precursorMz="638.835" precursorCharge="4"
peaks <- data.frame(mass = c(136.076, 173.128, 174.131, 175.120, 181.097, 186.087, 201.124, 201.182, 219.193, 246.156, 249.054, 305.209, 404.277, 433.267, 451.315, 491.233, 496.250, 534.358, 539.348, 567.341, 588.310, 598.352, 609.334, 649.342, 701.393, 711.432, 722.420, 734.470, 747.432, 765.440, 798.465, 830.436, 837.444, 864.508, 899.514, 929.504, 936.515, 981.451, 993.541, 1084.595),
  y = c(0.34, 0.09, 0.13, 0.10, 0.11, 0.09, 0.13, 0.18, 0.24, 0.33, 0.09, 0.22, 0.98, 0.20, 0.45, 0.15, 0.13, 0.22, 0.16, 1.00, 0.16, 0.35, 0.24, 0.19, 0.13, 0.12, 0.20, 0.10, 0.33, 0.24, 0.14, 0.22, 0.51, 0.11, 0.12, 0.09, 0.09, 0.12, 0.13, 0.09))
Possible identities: {"[+304.2054]-VYPTVN[+0.9840]C[+58.0055]QSLGQTSLM[+15.9949]K[+304.2054]": "40%", "[+304.2054]-VYPTVNC[+58.0055]QSLGQTSLM[+15.9949]K[+304.2054] with an M+1 precursor": "35%", "[+304.2054]-VYPTVNC[+58.0055]Q[+0.9840]SLGQTSLM[+15.9949]K[+304.2054]": "15%"}
Source protein: Thiol proteinase inhibitor (KNG1, A0A140T8C8) | Position in protein: 356-372 | Organism: Bos taurus | Observed mass: 2551.311 Da
Assigned peaks for the leading candidate: 136.08 is immonium Y; 173.13 is internal TV-28; 186.09 is internal GQ; 201.12 is internal TV; 305.21 is cleaved tag; 404.28 is b1; 451.32 is y1; 539.35 is a2; 567.34 is b2; 598.35 is y2; 711.43 is y3; 734.47 is y4-64; 747.43 is b4-18; 765.44 is b4; 798.47 is y4; 864.51 is b5; 899.51 is y5; 1084.60 is y7

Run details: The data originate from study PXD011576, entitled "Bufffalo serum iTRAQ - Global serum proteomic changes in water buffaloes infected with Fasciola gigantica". The specimen is from Bos taurus. The study examines how infection with the liver fluke Fasciola gigantica changes the serum proteome of water buffaloes, in search of diagnostic biomarkers. Infected and mock-infected buffaloes were sampled at 3, 42 and 70 days post-infection, and pooled serum samples were compared by iTRAQ 8-plex labelling. Selected proteins were then validated by PRM. Recorded for this sample: material: serum; extract: abundant protein depletion (ProteoMiner), tryptic peptides. Digestion was done with trypsin. The instrument was LTQ Orbitrap, and the fragmentation method was HCD.